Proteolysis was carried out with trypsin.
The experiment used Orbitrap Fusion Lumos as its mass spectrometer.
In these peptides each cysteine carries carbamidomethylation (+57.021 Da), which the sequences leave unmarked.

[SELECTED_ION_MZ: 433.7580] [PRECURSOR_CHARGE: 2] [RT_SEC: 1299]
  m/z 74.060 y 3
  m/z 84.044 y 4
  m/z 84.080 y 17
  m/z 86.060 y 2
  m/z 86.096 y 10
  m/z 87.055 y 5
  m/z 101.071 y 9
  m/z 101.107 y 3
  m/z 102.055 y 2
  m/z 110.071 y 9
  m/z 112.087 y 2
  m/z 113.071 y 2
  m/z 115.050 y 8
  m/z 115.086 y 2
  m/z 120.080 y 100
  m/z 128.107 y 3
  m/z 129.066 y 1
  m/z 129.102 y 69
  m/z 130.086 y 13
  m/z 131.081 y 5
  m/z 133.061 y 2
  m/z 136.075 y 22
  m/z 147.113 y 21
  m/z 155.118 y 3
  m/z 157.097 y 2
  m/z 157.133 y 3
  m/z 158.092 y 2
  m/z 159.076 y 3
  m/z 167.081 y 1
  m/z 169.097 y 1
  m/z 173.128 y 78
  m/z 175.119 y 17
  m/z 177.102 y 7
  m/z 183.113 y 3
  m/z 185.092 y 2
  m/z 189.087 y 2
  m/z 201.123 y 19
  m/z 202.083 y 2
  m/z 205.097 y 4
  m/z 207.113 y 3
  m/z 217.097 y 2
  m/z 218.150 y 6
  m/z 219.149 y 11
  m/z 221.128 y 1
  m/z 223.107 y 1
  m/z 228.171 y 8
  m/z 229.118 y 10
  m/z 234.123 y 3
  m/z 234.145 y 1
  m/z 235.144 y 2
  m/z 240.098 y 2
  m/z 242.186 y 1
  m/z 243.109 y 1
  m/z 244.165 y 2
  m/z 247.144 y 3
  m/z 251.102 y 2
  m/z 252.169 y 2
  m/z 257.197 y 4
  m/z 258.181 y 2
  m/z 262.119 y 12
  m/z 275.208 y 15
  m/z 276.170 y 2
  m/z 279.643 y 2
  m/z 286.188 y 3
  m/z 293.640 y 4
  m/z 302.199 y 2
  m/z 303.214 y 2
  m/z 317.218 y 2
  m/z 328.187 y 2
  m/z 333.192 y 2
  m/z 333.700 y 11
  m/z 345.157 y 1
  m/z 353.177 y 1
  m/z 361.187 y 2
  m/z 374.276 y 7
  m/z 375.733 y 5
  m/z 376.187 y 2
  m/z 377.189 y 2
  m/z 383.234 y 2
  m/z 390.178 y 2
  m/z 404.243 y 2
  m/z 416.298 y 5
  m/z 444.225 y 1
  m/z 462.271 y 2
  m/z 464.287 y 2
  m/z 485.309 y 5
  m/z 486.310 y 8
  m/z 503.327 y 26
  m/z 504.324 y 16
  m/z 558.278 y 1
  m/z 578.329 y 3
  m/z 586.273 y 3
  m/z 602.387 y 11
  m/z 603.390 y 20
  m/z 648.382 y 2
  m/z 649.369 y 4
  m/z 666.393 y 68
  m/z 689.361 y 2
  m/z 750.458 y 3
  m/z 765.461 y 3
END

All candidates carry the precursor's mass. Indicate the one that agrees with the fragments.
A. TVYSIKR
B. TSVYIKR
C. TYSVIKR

Answer: A, TVYSIKR.

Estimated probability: 99%
What each peak is:
74.06	a1
84.08	imm(K-17)
86.10	imm(L/I)
101.11	imm(K)
112.09	imm(R-17)
136.08	imm(Y)
158.09	y1-17
173.13	a2
175.12	y1
183.11	b2-18
201.12	b2
252.17	y4^2+
286.19	y2-17
303.21	y2
333.70	y5^2+
383.23	y6^2+
416.30	y3
503.33	y4
648.38	y5-18
649.37	y5-17
666.39	y5
765.46	y6
Apparently also in the isolation window: GGFVEVKK, charge 2, m/z 432.25; its peaks: b2 115.05, y1 147.11, b3 262.12, y2 275.21, b4 361.19, y3 374.28, y5 602.39